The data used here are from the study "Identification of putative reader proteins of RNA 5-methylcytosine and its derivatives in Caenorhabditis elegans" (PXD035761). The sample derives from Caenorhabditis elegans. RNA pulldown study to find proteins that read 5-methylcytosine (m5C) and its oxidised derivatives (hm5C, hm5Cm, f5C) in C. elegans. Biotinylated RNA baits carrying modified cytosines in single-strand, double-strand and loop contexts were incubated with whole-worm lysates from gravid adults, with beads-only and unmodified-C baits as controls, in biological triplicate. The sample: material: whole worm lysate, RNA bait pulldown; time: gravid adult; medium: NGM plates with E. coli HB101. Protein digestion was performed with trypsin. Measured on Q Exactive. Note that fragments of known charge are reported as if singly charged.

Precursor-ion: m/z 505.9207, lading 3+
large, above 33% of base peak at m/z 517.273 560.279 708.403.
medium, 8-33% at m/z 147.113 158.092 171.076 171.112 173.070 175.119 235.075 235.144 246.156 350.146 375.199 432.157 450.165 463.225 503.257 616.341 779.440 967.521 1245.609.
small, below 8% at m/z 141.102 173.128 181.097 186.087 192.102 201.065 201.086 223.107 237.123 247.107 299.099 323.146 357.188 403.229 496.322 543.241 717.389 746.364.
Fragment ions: y1 (147.113) | y4 (496.322) | y6 (708.403) | y7 (779.440) | y9 (967.521) | b2 (235.075) | b5 (450.165) | b2-CH4SO (171.076) | b5-H2O (432.157) | int. PDH (350.146)
What it could be:
  M[Oxidation]SGSAVSTAPDHLVK | secure, 99%
Molecular formula: C63H106N18O23S; Calculated monoisotopic mass: 1514.7399 Da; Matched intensity: 28%; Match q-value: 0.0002; Source protein: Serine/threonine-protein kinase spk-1 (spk-1, Q03563); Position in protein: 587-601; Observed mass: 1514.740 Da; Residues the ladder does not order: M1-S2, G3-A5, S7-T8, P10-D11, H12-V14